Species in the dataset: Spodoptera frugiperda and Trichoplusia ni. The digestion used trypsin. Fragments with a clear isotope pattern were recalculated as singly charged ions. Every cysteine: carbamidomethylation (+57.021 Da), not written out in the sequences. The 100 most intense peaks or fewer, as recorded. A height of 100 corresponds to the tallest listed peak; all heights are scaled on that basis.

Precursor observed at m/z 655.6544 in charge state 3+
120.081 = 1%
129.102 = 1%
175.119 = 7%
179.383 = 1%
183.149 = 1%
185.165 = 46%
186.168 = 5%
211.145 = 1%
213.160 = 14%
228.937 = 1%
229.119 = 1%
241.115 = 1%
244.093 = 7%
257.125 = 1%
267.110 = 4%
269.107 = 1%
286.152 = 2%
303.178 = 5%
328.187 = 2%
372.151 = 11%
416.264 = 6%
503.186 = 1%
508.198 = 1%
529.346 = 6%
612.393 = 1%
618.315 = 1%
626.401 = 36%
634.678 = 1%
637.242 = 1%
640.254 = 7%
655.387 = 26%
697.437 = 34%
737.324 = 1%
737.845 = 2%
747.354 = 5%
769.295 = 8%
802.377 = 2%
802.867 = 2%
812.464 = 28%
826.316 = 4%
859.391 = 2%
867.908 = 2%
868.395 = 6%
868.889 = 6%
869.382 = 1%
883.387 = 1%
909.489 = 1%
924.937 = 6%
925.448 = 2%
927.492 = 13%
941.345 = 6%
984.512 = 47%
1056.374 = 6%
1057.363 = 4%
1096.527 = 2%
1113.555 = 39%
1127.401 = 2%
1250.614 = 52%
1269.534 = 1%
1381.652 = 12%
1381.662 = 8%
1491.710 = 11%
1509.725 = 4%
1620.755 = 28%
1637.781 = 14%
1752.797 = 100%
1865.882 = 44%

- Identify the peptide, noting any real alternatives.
  VLDQQMHEGN[Deamidated]DAPLLQR, 0.99

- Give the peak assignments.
  175.12  y(1)
183.15  internal-PL-CO
185.17  a(2)
186.17  a(2) iso1
211.15  internal-PL
213.16  b(2)
229.12  internal-LD
244.09  internal-DQ
257.13  internal-QQ
267.11  internal-HE
269.11  internal-MH
286.15  y(2)-NH3
303.18  y(2)
328.19  b(3)
372.15  internal-DQQ
416.26  y(3)
529.35  y(4)
626.40  y(5)
697.44  y(6)
812.46  y(7)
868.40  y(15)-NH3²⁺
909.49  y(8)-H2O
924.94  y(16)-NH3²⁺
927.49  y(8)
984.51  y(9)
1096.53  y(10)-NH3
1113.56  y(10)
1250.61  y(11)
1381.65  y(12)
1491.71  y(13)-H2O
1509.73  y(13)
1620.76  y(14)-NH3
1637.78  y(14)
1752.80  y(15)
1865.88  y(16)